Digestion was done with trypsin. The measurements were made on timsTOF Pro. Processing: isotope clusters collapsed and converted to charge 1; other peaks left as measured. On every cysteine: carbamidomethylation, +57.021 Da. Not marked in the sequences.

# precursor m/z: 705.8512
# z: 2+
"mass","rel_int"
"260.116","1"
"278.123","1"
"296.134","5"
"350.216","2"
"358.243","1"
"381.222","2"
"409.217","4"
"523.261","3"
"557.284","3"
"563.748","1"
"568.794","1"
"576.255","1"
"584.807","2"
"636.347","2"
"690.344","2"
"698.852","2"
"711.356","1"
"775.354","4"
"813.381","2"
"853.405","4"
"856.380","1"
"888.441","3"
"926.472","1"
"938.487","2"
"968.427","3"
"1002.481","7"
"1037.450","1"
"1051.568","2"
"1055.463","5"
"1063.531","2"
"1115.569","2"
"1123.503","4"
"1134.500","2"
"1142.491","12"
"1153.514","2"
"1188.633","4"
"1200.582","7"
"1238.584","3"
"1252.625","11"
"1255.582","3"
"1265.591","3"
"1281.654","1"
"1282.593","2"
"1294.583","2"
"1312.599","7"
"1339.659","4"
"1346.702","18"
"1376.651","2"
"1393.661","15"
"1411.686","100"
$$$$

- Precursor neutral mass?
  Mass (neutral) 1409.688 Da, computed as (m/z − 1.00728) × 2.

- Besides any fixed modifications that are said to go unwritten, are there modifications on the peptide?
  Yes, the following: oxidation on M8.

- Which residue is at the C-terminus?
  K, that is, lysine.

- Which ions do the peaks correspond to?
  1252.625 [y10] | 1002.481 [y8] | 296.134 [b3] | 1188.633 [y10-CH4SO] | 1339.659 [y11] | 775.354 [y6] | 409.217 [b4] | 523.261 [b5] | 557.284 [y4] | 888.441 [y7] | 1051.568 [y9-CH4SO] | 636.347 [b6] | 1115.569 [y9] | 938.487 [y8-CH4SO] | 381.222 [a4] | 576.255 [b10^2+] | 711.356 [y6-CH4SO] | 278.123 [b3-H2O]

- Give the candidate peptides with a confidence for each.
  ASHLNLAM(+15.99)CHLK
Confidence in the match: secure

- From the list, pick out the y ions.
  y4, y6, y7, y8, y9, y10 and y11.